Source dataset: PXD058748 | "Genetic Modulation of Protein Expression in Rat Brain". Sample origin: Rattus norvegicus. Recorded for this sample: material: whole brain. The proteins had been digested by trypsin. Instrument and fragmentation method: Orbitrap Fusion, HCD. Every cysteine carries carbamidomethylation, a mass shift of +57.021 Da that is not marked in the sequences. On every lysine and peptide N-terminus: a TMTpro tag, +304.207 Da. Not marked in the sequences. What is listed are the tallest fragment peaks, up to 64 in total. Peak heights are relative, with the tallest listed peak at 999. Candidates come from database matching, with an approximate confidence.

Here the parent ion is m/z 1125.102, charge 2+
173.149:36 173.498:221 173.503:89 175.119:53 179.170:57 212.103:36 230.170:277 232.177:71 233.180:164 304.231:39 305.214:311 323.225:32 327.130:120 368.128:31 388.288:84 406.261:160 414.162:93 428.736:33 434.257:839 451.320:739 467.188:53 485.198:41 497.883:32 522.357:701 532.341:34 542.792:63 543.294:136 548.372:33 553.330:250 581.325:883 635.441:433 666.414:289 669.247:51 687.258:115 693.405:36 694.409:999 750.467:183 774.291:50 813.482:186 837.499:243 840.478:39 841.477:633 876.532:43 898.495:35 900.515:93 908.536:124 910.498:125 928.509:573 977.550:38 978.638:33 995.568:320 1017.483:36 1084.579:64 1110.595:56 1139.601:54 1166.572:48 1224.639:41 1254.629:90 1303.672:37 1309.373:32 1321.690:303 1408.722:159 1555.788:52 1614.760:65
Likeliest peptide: EFLFSPNDSASDIAK
How sure: secure
PTMs: only the fixed ones
Matched intensity: 81%
Bonds covered: 14 of 14
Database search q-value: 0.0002
Protein: Ubiquitin-like protein 3 (Ubl3, Q5BJT2)
Position in protein: 23-37
Neutral mass: 2248.189 Da
Ion assignments: internal-PN at 212.103; tag ion at 305.214; internal-PND at 327.130; a1 at 406.261; internal-SPND at 414.162; b1 at 434.257; y1 at 451.320; internal-PNDSA at 485.198; y2 at 522.357; a2 at 553.330; b2 at 581.325; y3 at 635.441; a3 at 666.414; b3 at 694.409; y4 at 750.467; a4 at 813.482; y5 at 837.499; b4 at 841.477; a5 at 900.515; y6 at 908.536; b5-18 at 910.498; b5 at 928.509; y7-18 at 977.550; y7 at 995.568; y8 at 1110.595; b7 at 1139.601; y9 at 1224.639; b8 at 1254.629; y10-18 at 1303.672; y10 at 1321.690; y11 at 1408.722; y12 at 1555.788; b12 at 1614.760